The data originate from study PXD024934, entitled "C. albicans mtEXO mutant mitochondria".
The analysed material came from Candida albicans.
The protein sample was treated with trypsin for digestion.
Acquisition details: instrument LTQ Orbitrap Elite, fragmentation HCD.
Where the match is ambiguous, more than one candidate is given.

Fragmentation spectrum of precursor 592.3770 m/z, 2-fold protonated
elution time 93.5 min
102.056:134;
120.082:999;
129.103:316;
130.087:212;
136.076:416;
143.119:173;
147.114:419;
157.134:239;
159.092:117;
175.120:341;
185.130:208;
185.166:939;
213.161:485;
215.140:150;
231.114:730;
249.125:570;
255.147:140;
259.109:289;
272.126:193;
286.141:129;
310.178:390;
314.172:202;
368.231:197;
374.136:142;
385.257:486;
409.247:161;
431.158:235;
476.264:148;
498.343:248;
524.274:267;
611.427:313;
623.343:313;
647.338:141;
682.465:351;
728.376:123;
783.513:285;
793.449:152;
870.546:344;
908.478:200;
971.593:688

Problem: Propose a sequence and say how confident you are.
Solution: VLTSTALIPIR, 99%

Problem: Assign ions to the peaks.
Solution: y1+ 175.120, a2+ 185.166, b2+ 213.161, y3-NH3+ 368.231, y3+ 385.257, y4+ 498.343, y5+ 611.427, y6+ 682.465, y7+ 783.513, y8+ 870.546, y9+ 971.593